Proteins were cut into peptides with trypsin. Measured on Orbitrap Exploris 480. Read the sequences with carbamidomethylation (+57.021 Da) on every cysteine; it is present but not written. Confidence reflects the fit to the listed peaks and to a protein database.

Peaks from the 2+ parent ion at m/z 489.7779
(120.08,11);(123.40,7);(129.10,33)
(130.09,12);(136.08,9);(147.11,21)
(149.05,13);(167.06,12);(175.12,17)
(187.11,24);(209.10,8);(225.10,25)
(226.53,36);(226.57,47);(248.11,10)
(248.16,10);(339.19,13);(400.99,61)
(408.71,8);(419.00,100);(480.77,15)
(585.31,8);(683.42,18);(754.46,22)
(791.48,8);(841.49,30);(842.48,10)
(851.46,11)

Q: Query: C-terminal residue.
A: Arginine (R).

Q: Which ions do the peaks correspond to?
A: y1 = 175.12; y6 = 683.42; y7 = 754.46; y8 = 841.49; b2 = 225.10; prec-H2O^2+ = 480.77

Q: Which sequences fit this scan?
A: HSAPVNVVR, almost certain, 99%

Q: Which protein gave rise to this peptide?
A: CAF1B/HIR1 beta-propeller domain-containing protein (FOMPIDRAFT_1159385, S8EE47, Fomitopsis schrenkii), residues 92 to 100.

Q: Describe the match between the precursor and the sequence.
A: The theoretical value, m/z 489.7776, yields a relative error of +0.6 ppm.

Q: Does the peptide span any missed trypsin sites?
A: Missed cleavages: none.